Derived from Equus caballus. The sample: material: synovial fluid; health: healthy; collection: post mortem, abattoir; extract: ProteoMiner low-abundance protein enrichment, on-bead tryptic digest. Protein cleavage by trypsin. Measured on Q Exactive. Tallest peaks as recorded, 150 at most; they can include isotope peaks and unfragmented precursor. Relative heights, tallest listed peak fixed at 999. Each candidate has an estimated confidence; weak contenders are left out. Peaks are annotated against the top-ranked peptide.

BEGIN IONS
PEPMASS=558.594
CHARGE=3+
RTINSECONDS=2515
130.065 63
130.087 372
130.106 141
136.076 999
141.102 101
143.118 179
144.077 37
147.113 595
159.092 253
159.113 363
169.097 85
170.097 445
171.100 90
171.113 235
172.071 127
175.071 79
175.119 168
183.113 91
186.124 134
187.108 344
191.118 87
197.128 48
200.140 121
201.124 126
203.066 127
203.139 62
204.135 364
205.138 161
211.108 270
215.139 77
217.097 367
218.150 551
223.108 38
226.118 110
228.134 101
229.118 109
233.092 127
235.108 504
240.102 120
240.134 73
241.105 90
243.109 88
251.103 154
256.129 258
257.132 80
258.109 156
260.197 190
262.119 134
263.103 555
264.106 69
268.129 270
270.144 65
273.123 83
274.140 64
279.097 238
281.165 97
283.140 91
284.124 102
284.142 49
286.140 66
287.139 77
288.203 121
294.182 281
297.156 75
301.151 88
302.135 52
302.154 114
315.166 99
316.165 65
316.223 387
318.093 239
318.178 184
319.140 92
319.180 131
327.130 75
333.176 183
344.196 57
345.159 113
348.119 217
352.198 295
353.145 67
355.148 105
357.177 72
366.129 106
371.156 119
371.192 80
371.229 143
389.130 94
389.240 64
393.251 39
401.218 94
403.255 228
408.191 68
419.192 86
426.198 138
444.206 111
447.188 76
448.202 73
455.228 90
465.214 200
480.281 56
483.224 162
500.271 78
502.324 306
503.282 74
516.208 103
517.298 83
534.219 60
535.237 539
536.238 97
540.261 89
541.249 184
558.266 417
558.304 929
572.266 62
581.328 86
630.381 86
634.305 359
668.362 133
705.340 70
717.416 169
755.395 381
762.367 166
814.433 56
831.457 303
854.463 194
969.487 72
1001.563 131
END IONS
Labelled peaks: 147.113 y1, 218.150 y2, 333.176 y3, 448.202 y4, 535.237 y5, 634.305 y6, 705.340 y7, 762.367 y8, 279.097 b2, 366.129 b3, 130.087 y1-NH3, 200.140 y2-H2O, 201.124 y2-NH3, 315.166 y3-H2O, 348.119 b3-H2O, 447.188 b4-H2O, 534.219 b5-H2O, 251.103 a2, 228.134 internal GAV, 243.109 internal NGA, 256.129 internal SVS-H2O, 274.140 internal SVS, 284.124 internal DSV-H2O, 302.135 internal DSV, 318.093 internal SDD, 319.140 internal FNG, 389.130 internal SDDA, 136.076 immonium Y, 257.132 internal SVS-H2O isotope, 536.238 y5 isotope
Top candidate: YDSVSVFNGAVSDDAK (confidence 0.99)
Chemical formula: C72H108N18O28 | Monoisotopic mass: 1672.7580 Da | Intensity explained: 29% | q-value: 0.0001 | Species: Equus caballus | Precursor neutral mass: 1672.760 Da | Order not fixed by the main ion series: Y1-D2, V4-N8